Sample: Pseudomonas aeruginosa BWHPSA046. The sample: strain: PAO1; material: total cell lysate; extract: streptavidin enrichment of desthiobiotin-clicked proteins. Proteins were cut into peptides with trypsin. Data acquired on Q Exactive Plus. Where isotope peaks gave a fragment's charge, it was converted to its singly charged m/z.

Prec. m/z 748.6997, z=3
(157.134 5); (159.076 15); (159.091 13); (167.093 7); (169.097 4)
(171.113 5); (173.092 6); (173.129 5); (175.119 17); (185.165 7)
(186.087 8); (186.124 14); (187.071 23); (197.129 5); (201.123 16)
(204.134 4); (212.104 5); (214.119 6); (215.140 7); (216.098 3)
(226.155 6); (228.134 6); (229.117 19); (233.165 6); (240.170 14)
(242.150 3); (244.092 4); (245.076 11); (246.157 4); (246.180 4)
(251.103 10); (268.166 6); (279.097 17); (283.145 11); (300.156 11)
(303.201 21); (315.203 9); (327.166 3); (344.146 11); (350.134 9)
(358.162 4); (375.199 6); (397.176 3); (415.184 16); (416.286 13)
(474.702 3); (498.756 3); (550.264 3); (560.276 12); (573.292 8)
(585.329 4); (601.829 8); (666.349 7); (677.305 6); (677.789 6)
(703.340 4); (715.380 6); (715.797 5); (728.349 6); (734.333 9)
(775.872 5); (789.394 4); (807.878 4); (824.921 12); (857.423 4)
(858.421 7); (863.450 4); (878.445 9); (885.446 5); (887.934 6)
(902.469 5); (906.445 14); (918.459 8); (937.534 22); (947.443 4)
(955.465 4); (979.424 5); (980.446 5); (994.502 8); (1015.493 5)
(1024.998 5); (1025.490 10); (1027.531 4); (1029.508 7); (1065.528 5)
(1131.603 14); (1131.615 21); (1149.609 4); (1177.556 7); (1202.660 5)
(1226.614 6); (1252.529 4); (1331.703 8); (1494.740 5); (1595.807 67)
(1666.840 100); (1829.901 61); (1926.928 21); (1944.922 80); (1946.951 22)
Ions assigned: 246.180 y2, 303.201 y3, 416.286 y4, 937.534 y9, 1131.615 y10, 1202.660 y11, 601.829 y11^2+, 1331.703 y12, 666.349 y12^2+, 1494.740 y13, 1595.807 y14, 1666.840 y15, 1829.901 y16, 1944.922 y17, 1029.508 y18^2+, 187.071 b2, 300.156 b3, 415.184 b4, 789.394 y14-18^2+, 824.921 y15-18^2+, 906.445 y16-18^2+, 1926.928 y17-18, 397.176 b4-18, 159.076 a2, 171.113 internal IG, 173.092 internal AT, 201.123 internal DI-28, 229.117 internal DI, 251.103 internal DY-28, 279.097 internal DY, 344.146 internal DID, 350.134 internal DYA
Hits:
1) ADIDYATYEAH[Carbamidomethyl]TTYGVIGVK, probability 75%
2) anything else, probability 25%